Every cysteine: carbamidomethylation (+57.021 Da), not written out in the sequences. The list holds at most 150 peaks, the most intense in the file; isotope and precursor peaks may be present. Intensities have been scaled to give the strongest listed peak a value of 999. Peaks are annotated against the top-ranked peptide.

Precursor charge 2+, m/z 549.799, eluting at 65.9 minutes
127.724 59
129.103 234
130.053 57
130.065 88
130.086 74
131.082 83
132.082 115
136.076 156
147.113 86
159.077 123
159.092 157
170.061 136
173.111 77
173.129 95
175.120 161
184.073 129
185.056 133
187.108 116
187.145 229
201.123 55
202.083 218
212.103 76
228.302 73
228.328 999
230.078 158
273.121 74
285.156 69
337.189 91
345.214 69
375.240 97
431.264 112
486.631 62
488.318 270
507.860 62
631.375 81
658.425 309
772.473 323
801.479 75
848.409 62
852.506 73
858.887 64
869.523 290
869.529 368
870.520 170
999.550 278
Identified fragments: 175.120 = y1 +R, 375.240 = y3 +SL, 488.318 = y4 +L, 658.425 = y6 +GI, 772.473 = y7 +N, 869.523 = y8 +P, 230.078 = b2 +ND, 852.506 = y8-NH3, 202.083 = a2, 285.156 = internal NGI, 870.520 = y8 isotope
Peptide: NDPNGILSLR, confident, 99%
Modified residues: none | Elemental formula: C46H79N15O16 | Calculated mass: 1097.5829 Da | Share of listed intensity explained: 31% | Bonds covered: 6 of 9 | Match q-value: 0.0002 | Organism: Kingella kingae | Measured neutral mass: 1097.583 Da

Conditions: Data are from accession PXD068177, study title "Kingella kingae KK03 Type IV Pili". The biological material was derived from Kingella kingae PYKK081. Sample conditions: strain: KK03; genotype: wild type; material: purified type IV pili; medium: chocolate agar. The digesting enzyme was trypsin. Spectra from Orbitrap Exploris 480.